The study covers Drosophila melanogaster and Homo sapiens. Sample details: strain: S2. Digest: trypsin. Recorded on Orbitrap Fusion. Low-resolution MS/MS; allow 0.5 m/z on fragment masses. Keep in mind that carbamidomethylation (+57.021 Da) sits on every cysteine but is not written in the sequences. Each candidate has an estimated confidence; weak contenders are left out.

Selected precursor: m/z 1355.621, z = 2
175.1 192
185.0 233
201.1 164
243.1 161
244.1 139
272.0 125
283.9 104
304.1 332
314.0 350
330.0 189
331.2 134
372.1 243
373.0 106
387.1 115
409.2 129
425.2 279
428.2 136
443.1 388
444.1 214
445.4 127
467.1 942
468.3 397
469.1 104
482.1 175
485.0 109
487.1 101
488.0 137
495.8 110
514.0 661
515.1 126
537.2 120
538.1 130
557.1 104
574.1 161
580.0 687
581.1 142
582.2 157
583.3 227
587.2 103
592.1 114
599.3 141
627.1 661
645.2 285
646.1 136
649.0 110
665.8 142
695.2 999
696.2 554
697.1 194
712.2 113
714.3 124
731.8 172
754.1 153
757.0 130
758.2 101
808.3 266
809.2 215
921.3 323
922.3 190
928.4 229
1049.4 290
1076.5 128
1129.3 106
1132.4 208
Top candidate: LAEELAMSEEDDAQEQLIDIYER (prob. 99%)
Molecular formula: C114H180N28O46S; Bonds covered: 12 of 22; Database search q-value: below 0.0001; Protein: ATP-binding cassette sub-family F member 2 (Dmel\CG9281, Q9VXR5); Location: 163-185; Organism: Drosophila melanogaster; Neutral mass: 2709.227 Da; Order not fixed by the main ion series: L1-A2, L5-A6, M7-E15
Peak annotations: y1 = 175.1; y2 = 304.1; y3 = 467.1; y4 = 580.0; y5 = 695.2; y6 = 808.3; y7 = 921.3; y8 = 1049.4; b2 = 185.0; b3 = 314.0; b4 = 443.1; b6 = 627.1; b5-H2O = 538.1; y3 M+1 = 468.3; y4 M+1 = 581.1; y5 M+1 = 696.2; y7 M+1 = 922.3